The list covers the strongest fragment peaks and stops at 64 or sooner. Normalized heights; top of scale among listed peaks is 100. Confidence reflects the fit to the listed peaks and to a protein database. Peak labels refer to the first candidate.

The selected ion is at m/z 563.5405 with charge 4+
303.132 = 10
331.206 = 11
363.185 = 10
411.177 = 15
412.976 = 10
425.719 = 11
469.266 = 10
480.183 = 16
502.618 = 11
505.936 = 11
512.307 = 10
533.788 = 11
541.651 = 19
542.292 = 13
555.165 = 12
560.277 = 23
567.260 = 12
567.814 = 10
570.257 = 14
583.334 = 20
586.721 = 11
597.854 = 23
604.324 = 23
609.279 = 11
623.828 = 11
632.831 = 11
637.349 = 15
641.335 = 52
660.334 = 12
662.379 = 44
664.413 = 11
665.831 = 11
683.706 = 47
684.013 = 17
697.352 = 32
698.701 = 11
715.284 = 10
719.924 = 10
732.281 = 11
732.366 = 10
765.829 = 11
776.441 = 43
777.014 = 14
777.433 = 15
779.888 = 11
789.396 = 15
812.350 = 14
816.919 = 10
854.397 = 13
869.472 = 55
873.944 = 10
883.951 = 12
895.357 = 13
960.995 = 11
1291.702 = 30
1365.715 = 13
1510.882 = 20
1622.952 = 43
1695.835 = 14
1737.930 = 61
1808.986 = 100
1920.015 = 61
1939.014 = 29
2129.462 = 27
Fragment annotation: y4 583.334 | y9++ 597.854 | y10++ +E 662.379 | y12++ +DL 776.441 | y14 +N[Deamidated]A 1737.930 | y14++ 869.472 | y15 +A 1808.986 | y16-H2O 1920.015 | y16-NH3++ 960.995
Proposed peptide: ALEEAN[Deamidated]ADLEVKIRDWHLK
Match confidence: toss-up
Close rivals: -
Observed mass: 2250.133 Da

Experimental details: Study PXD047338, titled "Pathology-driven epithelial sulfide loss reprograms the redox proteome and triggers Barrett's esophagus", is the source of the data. Sample species: Homo sapiens. The sample: material: esophageal biopsy. Proteolysis was carried out with trypsin. Instrument | timsTOF Pro 2.